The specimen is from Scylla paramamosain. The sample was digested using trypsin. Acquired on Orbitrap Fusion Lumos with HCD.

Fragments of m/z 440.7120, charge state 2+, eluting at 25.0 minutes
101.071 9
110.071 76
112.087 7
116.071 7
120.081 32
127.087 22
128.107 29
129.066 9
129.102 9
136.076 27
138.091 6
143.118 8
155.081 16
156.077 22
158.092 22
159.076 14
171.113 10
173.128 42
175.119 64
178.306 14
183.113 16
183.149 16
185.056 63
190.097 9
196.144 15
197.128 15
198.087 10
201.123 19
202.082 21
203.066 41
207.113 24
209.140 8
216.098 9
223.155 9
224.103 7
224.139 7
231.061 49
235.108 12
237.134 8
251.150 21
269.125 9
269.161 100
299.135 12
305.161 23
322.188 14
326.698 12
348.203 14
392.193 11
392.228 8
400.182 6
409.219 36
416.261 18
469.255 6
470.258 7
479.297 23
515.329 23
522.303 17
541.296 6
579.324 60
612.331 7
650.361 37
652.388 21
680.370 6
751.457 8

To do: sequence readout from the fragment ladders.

Precursor: m/z 440.7120; charge: 2+; neutral mass: 879.409 Da.

In the y series, reading runs from the C-terminus and begins at water plus a proton (19.018):
y1 175.119: +156.101 = R
y2 322.188: +147.069 = F
y3 409.219: +87.031 = S
y4 522.303: +113.084 = L/I
y5 579.324: +57.021 = G
y6 650.361: +71.037 = A
Interval from the last y ion to the full peptide (MH+): 230.06 = perhaps D + D

These steps get as far as (230.06 Da)AGLSFR, leaving the gaps open. L stands for leucine or isoleucine, which have the same mass.

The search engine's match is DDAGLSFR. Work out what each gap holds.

230.06 = DD (calculated 230.054)
The whole peptide comes to 879.409 Da, against 879.409 measured.

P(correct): 99%
Peak assignments: 175.119 = y(1), 579.324 = y(5), 231.061 = b(2), 203.066 = a(2), 650.361 = y(6), 409.219 = y(3), 120.081 = imm. F, 305.161 = y(2)-NH3, 158.092 = y(1)-NH3, 522.303 = y(4), 322.188 = y(2), 392.193 = y(3)-NH3, 112.087 = imm. R-NH3